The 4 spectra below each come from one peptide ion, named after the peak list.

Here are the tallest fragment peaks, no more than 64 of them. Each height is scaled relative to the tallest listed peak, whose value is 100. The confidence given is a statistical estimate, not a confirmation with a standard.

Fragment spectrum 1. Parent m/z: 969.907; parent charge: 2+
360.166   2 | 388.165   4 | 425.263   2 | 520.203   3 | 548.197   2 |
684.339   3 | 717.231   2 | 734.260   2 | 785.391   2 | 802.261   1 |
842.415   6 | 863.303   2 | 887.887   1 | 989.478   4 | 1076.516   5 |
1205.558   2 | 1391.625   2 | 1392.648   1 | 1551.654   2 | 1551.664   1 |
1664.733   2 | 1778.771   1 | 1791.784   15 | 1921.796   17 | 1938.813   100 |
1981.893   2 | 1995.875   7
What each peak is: 425.263 = y3 +HLR; 684.339 = y6 +GSD; 785.391 = y7 +T; 842.415 = y8 +G; 989.478 = y9 +F; 1076.516 = y10 +S; 1205.558 = y11 +E; 1391.625 = y13 +GE; 1551.654 = y14 +C[Carbamidomethyl]; 1664.733 = y15 +L; 1778.771 = y16 +N; 388.165 = b3 +C[Carbamidomethyl]NL; 548.197 = b4 +C[Carbamidomethyl]; 734.260 = b6 +GE; 863.303 = b7 +E; 717.231 = b6-NH3; 360.166 = a3; 520.203 = a4; 1938.813 = parent
Candidates:
1. C[Carbamidomethyl]NLC[Carbamidomethyl]GEESFGTGSDHLR [confident]

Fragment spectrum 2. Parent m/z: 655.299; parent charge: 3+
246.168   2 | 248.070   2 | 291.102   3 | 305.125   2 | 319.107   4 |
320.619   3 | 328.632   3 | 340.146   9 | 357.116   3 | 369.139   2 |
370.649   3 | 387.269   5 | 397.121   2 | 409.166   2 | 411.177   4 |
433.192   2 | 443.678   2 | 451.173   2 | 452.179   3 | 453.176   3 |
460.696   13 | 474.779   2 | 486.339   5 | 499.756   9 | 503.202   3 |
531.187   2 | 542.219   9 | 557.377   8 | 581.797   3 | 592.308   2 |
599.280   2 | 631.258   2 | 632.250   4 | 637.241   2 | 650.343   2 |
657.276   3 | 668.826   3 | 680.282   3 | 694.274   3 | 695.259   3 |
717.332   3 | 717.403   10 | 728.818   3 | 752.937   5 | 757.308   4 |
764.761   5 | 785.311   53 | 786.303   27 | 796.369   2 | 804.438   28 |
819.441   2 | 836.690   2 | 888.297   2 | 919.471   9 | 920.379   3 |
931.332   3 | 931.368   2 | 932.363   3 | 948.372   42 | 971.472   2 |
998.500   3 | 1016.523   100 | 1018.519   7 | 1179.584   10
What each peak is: 387.269 = y3 +LVR; 486.339 = y4 +V; 557.377 = y5 +A; 717.403 = y6 +C[Carbamidomethyl]; 804.438 = y7 +S; 919.471 = y8 +D; 1016.523 = y9 +P; 1179.584 = y10 +Y; 340.146 = b3 +MAH; 411.177 = b4 +A; 542.219 = b5 +M; 328.632 = b6++ +N; 785.311 = b7 +E; 948.372 = b8 +Y; 998.500 = y9-H2O; 499.756 = y9-H2O++; 931.332 = b8-NH3; 695.259 = b12-H2O++; 757.308 = a7; 920.379 = a8; 248.070 = SC[Carbamidomethyl] internal; 319.107 = SC[Carbamidomethyl]A internal; 531.187 = PDSC[Carbamidomethyl]A internal
Candidates:
1. MAHAMNEYPDSC[Carbamidomethyl]AVLVR [confident]

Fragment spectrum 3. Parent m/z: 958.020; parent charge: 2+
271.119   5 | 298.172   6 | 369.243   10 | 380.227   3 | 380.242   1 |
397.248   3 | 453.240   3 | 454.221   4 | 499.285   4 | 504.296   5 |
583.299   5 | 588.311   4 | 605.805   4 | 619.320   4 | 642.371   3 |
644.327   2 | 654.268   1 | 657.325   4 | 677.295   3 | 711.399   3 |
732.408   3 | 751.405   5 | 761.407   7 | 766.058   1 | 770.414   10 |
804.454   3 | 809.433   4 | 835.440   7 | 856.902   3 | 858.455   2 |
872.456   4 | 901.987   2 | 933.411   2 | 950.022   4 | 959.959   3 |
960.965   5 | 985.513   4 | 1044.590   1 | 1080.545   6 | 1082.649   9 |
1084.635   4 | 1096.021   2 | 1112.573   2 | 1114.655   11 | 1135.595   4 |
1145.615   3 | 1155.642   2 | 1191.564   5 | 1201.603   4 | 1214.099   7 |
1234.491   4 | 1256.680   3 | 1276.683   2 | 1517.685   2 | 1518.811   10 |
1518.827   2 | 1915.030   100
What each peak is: 504.296 = y4; 619.320 = y5 +D; 732.408 = y6 +L; 1044.590 = y9 +IQA; 1145.615 = y10 +T; 1518.811 = y13 +PFE; 809.433 = y14++ +V; 298.172 = b3 +LPS; 397.248 = b4 +V; 770.414 = b7 +PFE; 1256.680 = y11-H2O; 751.405 = y13-NH3++; 1915.030 = parent
Candidates:
1. LPSVPFETIQALDVVMR [fairly confident]

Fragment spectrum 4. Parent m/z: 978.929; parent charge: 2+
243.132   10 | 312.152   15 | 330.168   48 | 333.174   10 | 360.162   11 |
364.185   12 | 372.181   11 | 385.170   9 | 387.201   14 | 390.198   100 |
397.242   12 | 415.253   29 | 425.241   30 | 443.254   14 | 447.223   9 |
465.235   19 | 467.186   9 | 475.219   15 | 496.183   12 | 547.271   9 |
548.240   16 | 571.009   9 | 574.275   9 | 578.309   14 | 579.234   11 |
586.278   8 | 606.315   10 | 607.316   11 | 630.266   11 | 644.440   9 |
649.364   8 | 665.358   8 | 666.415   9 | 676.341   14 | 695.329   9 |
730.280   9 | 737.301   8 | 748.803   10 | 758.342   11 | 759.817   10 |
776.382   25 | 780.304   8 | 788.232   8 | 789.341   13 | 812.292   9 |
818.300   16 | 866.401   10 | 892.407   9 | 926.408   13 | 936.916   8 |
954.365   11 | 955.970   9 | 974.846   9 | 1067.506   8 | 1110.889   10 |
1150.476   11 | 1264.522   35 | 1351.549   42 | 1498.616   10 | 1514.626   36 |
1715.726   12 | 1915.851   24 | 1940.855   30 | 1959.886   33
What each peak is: 333.174 = y3 +ADK; 390.198 = y4 +G; 776.382 = y8; 1264.522 = y12; 1351.549 = y13 +S; 1514.626 = y14 +Y; 243.132 = b2 +LE; 330.168 = b3 +S; 443.254 = b4 +L; 606.315 = b5 +Y; 372.181 = y4-H2O; 748.803 = y14-H2O++; 312.152 = b3-H2O; 425.241 = b4-H2O; 415.253 = a4; 364.185 = SLY internal
Candidates:
1. LESLYSDEEDESAVGADK [fairly confident]

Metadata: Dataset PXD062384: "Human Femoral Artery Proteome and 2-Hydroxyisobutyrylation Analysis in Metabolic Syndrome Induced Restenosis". The analysed material came from Homo sapiens. Protease: trypsin. Instrument: timsTOF Pro. The software merged each recognised isotope cluster into one peak at charge 1.